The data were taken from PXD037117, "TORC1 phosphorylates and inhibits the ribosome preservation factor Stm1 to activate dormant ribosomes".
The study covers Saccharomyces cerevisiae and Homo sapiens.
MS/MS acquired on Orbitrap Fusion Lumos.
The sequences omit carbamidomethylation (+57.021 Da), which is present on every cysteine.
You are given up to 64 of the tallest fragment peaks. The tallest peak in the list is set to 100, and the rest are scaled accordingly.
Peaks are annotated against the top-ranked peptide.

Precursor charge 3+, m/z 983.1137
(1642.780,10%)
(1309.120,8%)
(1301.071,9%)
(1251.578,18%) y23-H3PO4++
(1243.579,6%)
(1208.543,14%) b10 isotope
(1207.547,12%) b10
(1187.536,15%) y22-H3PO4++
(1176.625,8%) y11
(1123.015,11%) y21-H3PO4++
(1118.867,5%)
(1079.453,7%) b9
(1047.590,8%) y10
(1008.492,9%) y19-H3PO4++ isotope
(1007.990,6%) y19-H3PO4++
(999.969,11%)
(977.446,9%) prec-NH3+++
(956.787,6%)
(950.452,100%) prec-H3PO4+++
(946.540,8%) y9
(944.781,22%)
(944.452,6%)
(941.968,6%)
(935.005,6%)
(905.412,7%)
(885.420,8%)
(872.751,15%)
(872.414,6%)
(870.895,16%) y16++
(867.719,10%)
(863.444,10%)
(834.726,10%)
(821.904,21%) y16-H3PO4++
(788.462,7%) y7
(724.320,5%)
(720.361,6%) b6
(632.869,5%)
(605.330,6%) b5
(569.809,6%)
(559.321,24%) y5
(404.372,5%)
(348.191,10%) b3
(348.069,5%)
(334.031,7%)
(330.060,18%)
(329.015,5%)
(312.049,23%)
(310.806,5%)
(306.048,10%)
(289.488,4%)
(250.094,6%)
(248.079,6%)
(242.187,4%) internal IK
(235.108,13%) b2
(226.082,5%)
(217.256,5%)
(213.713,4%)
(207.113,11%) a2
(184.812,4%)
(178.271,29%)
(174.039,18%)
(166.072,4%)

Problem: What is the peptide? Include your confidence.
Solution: AYIKEDDDEKPQS[Phospho]GDETSATKPLSSR
ID confidence: 0.98

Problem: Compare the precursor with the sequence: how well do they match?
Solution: Compared with the calculated m/z (983.1117), the error amounts to +2.1 ppm.

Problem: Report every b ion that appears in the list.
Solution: b2, b3, b5, b6, b9 and b10.